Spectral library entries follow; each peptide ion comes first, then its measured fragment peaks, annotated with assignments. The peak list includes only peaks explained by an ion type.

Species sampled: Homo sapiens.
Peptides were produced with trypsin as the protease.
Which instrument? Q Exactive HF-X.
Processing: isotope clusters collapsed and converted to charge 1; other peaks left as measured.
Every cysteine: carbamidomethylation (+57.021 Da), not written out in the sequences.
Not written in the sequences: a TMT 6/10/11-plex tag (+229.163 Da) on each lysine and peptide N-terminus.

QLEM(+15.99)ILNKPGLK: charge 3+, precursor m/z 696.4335
```text
230.170/1.00 = whole tag,
330.234/0.14 = a1,
358.229/0.39 = b1,
376.276/0.25 = y1,
443.317/0.05 = a2,
489.360/0.06 = y2,
546.382/0.09 = y3,
572.361/0.09 = a3,
600.356/0.24 = b3,
643.435/0.89 = y4,
683.393/0.15 = b4-CH4SO,
747.391/0.04 = b4,
796.477/0.10 = b5-CH4SO,
909.561/0.10 = b6-CH4SO,
1000.692/0.16 = y5,
1023.599/0.07 = b7-CH4SO,
1114.735/0.19 = y6,
1227.821/0.17 = y7,
1340.903/0.08 = y8,
1380.863/0.33 = b8-CH4SO,
1423.942/0.11 = y9-CH4SO,
1444.862/0.05 = b8,
1552.985/0.09 = y10-CH4SO,
1648.022/0.04 = b11-CH4SO,
1666.067/0.16 = y11-CH4SO,
2087.290/0.16 = p
```
Conf.: secure, 99%

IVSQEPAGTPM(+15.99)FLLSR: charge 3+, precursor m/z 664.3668
```text
101.071/0.10 = imm Q,
102.055/0.24 = imm E,
120.081/0.08 = imm F,
141.102/0.27 = int PA-CO,
158.093/0.04 = y1-NH3,
159.077/0.04 = int GT,
169.097/0.23 = int PA,
175.119/0.17 = y1,
216.098/0.04 = int SQ,
226.119/0.18 = int PAG,
230.170/0.38 = whole tag,
245.096/0.12 = int PM(+15.99),
245.125/0.06 = y2-NH3,
262.151/0.12 = y2,
315.259/0.16 = a1,
327.165/0.13 = int PAGT,
343.254/0.46 = b1,
375.235/0.12 = y3,
414.328/0.04 = a2,
442.323/0.55 = b2,
488.319/0.12 = y4,
511.345/0.22 = b3-H2O,
529.355/0.39 = b3,
629.419/0.20 = a4,
635.388/0.28 = y5,
639.404/0.22 = b4-H2O,
657.414/0.58 = b4,
718.426/0.17 = y6-CH4SO,
758.462/0.23 = a5,
769.432/0.04 = b5-NH3,
782.424/0.07 = y6,
786.457/1.00 = b5,
815.478/0.88 = y7-CH4SO,
879.478/0.45 = y7,
916.526/0.05 = y8-CH4SO,
973.548/0.27 = y9-CH4SO,
1019.534/0.06 = y9-H2O,
1037.546/0.06 = y9,
1044.584/0.14 = y10-CH4SO,
1108.579/0.03 = y10,
1141.637/0.27 = y11-CH4SO
```
Conf.: secure, 99%

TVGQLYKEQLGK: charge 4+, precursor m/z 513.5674
```text
101.071/0.09 = imm Q,
102.055/0.06 = imm E,
136.076/0.64 = imm Y,
186.087/0.04 = int GQ,
230.170/1.00 = whole tag,
303.223/0.06 = a1,
331.218/0.29 = b1,
376.275/0.21 = y1,
402.291/0.06 = a2,
430.286/0.28 = b2,
433.297/0.70 = y2,
487.307/0.45 = b3,
521.329/0.13 = int YK,
546.381/0.25 = y3,
587.371/0.22 = a4,
615.366/0.70 = b4,
650.370/0.04 = int YKE,
657.413/0.06 = y4-NH3,
674.440/0.04 = y4,
700.456/0.06 = a5,
711.425/0.04 = b5-NH3,
728.451/0.15 = b5,
778.430/0.05 = int YKEQ,
803.483/0.03 = y5,
891.514/0.03 = b6,
1143.713/0.03 = y6-NH3,
1160.740/0.12 = y6,
1220.775/0.04 = a7,
1248.771/0.08 = b7,
1306.777/0.03 = y7-NH3,
1323.803/0.11 = y7,
1349.814/0.03 = a8,
1377.814/0.06 = b8
```
Conf.: secure, 99%